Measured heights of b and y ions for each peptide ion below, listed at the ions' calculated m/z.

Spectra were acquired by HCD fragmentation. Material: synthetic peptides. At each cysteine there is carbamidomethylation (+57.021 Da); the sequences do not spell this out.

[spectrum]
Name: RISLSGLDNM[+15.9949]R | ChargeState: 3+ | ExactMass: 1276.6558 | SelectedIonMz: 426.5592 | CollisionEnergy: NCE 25
m/z, RA [%], ion
175.119, 3, y1
218.602, 2, y3 2+
270.192, 2, b2
276.116, 6, y4 2+
279.174, 3, b5 2+
322.154, 4, y2
332.658, 11, y5 2+
357.224, 16, b3
361.169, 3, y6 2+
404.685, 4, y7 2+
436.197, 25, y3
470.309, 35, b4
551.224, 94, y4
557.341, 19, b5
614.362, 100, b6
664.308, 7, y5
721.330, 13, y6
727.446, 7, b7
808.362, 3, y7
842.473, 2, b8

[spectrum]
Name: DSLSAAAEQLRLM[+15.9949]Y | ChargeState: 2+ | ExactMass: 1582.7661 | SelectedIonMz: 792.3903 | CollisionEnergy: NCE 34
m/z, RA [%], ion
182.081, 13, y1
203.066, 57, b2
316.150, 33, b3
329.117, 21, y2
403.182, 25, b4
442.201, 9, y3
474.219, 13, b5
545.257, 17, b6
598.302, 69, y4
616.294, 7, b7
711.386, 44, y5
745.336, 3, b8
839.444, 46, y6
873.395, 3, b9
968.487, 68, y7
1039.524, 100, y8
1110.561, 88, y9
1142.580, 24, b11
1181.598, 46, y10
1255.664, 8, b12
1268.630, 49, y11

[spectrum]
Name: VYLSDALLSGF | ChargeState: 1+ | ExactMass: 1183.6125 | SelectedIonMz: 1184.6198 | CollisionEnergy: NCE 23
m/z, RA [%], ion
263.139, 1, b2
310.140, 2, y3
376.223, 2, b3
423.224, 3, y4
463.255, 2, b4
536.308, 8, y5
578.282, 5, b5
607.345, 6, y6
649.319, 37, b6
722.372, 3, y7
762.403, 100, b7
809.404, 7, y8
875.487, 83, b8
922.488, 6, y9
962.519, 28, b9
1019.541, 10, b10

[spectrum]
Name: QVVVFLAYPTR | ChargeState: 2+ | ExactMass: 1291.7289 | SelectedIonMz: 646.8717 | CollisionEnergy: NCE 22
m/z, RA [%], ion
175.119, 3, y1
228.134, 65, b2
276.167, 2, y2
327.203, 47, b3
373.219, 55, y3
426.271, 28, b4
434.240, 7, y7 2+
483.774, 7, y8 2+
533.308, 3, y9 2+
536.283, 87, y4
573.340, 14, b5
607.320, 90, y5
686.424, 13, b6
720.404, 67, y6
757.461, 17, b7
867.472, 100, y7
920.524, 6, b8
966.541, 55, y8
1065.609, 69, y9
1164.678, 2, y10

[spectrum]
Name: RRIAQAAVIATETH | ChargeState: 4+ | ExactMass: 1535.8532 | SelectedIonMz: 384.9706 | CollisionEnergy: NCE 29
m/z, RA [%], ion
156.077, 29, y1
244.111, 2, y4 2+
257.124, 17, y2
313.198, 7, b5 2+
348.717, 23, b6 2+
384.235, 85, b7 2+
386.167, 6, y3
433.770, 100, b8 2+
487.215, 14, y4
490.312, 20, b9 2+
525.830, 4, b10 2+
558.252, 15, y5
671.336, 2, y6
767.464, 5, b7
866.532, 2, b8

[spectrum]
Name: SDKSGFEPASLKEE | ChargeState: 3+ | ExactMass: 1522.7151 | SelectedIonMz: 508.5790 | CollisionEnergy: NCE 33
m/z, RA [%], ion
148.060, 9, y1
203.066, 8, b2
303.161, 2, y5 2+
311.645, 2, b6 2+
331.161, 7, b3
376.167, 8, b7 2+
387.206, 100, y7 2+
405.198, 41, y3
418.193, 3, b4
424.693, 7, b8 2+
460.211, 3, b9 2+
475.215, 9, b5
518.282, 13, y4
605.314, 45, y5
622.283, 35, b6
676.351, 31, y6
751.326, 35, b7
773.404, 35, y7

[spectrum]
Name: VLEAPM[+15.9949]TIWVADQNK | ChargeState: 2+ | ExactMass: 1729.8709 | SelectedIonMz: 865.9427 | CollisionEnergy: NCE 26
m/z, RA [%], ion
147.113, 1, y1
213.160, 32, b2
261.156, 4, y2
342.202, 33, b3
389.214, 5, y3
413.239, 22, b4
504.241, 9, y4
575.278, 20, y5
657.328, 2, b6
659.827, 100, y11 2+
674.347, 14, y6
695.345, 26, y12 2+
758.375, 2, b7
759.867, 5, y13 2+
816.409, 4, y14 2+
860.426, 42, y7
871.459, 9, b8
973.510, 7, y8
1057.539, 3, b9
1074.558, 8, y9
1156.607, 3, b10
1221.593, 3, y10
1227.644, 1, b11
1318.646, 49, y11
1389.683, 10, y12
1518.726, 5, y13

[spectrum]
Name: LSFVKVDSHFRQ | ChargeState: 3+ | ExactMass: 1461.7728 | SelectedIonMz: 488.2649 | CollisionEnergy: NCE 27
m/z, RA [%], ion
147.076, 3, y1
201.123, 25, b2
294.156, 8, y4 2+
303.178, 5, y2
337.672, 61, y5 2+
348.192, 5, b3
395.186, 3, y6 2+
444.720, 11, y7 2+
447.260, 3, b4
450.246, 21, y3
507.274, 2, b9 2+
508.767, 57, y8 2+
558.301, 42, y9 2+
587.305, 4, y4
631.836, 70, y10 2+
674.337, 6, y5
675.352, 100, y11 2+
789.364, 6, y6
789.451, 6, b7
888.432, 12, y7
1016.527, 5, y8

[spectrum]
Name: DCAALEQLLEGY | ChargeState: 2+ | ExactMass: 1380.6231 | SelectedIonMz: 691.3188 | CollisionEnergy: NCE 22
m/z, RA [%], ion
182.081, 50, y1
239.103, 100, y2
276.065, 7, b2
347.102, 17, b3
368.145, 36, y3
418.139, 35, b4
481.229, 26, y4
531.223, 31, b5
594.313, 14, y5
660.266, 26, b6
722.372, 26, y6
788.324, 19, b7
851.415, 20, y7
901.408, 51, b8
964.499, 10, y8
1014.492, 44, b9
1035.536, 5, y9
1143.535, 39, b10
1200.557, 12, b11

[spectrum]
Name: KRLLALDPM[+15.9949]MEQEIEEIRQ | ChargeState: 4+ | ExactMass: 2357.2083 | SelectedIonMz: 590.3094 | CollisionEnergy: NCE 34
m/z, RA [%], ion
147.076, 46, y1
291.708, 1, b5 2+
303.178, 16, y2
352.207, 3, b9 3+
394.219, 2, y6 2+
405.763, 13, b7 2+
416.262, 38, y3
438.902, 2, b11 3+
454.290, 4, b8 2+
511.371, 3, b4
527.807, 34, b9 2+
545.304, 46, y4
582.409, 4, b5
593.328, 15, b10 2+
657.849, 17, b11 2+
674.347, 100, y5
695.493, 8, b6
721.878, 16, b12 2+
786.400, 25, b13 2+
787.431, 35, y6
810.520, 43, b7
842.942, 3, b14 2+
916.473, 11, y7
1044.532, 4, y8
1054.608, 3, b9
1185.648, 2, b10

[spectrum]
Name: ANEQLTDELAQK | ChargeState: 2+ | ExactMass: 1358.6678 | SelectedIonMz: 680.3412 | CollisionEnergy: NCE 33
m/z, RA [%], ion
147.113, 19, y1
186.087, 56, b2
275.171, 25, y2
315.130, 44, b3
346.208, 43, y3
443.188, 15, b4
459.293, 24, y4
523.280, 1, y9 2+
556.273, 8, b5
588.335, 25, y5
657.320, 1, b6
703.362, 36, y6
804.410, 100, y7
917.494, 72, y8
1014.474, 1, b9
1045.552, 21, y9
1174.595, 17, y10

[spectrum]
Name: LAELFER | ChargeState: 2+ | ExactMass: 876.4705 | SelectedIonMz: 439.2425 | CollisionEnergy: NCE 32
m/z, RA [%], ion
175.119, 35, y1
185.128, 55, b2
304.162, 13, y2
314.171, 16, b3
451.230, 41, y3
564.314, 56, y4
693.357, 100, y5
764.394, 75, y6